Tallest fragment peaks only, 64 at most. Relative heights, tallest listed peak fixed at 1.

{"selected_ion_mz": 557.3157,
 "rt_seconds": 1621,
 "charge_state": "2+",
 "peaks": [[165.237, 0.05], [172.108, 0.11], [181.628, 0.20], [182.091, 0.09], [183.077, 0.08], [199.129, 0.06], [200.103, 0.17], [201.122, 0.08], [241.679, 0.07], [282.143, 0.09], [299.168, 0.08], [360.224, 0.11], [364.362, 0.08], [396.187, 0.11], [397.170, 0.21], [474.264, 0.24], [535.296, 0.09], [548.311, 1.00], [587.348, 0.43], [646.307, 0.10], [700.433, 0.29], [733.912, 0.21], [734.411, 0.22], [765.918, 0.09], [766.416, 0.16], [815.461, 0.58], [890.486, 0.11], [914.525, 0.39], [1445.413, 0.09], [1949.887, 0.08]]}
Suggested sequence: QAVDIINGGVK
Match probability: 99%
Not ruled out: none found
Modifications: none
Monoisotopic mass: 1112.6190 Da
Intensity explained: 70%
Bond coverage: 6 of 10
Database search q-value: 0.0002
From protein: Carboxypeptidase S (CPS1, P27614)
Order not shown by the fragments: Q1-A2, G8-K11
Ion assignments: prec-H2O++ 548.311, y8+ 815.461, y6+ 587.348, y9+ 914.525, y7+ 700.433, y5+ 474.264, b4-NH3+ 397.170, b2+ 200.103, a2+ 172.108, y4+ 360.224, b4-H2O+ 396.187, b3-NH3+ 282.143, b2-H2O+ 182.091, b2-NH3+ 183.077, b3+ 299.168

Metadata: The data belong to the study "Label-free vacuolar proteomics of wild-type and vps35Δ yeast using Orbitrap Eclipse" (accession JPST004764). Source organism: Saccharomyces cerevisiae. Recorded for this sample: strain: BY4741; material: isolated vacuoles; genotype: vps35 deletion; time: stationary phase. Digestion was done with trypsin. Instrument = Orbitrap Eclipse; fragmentation = HCD.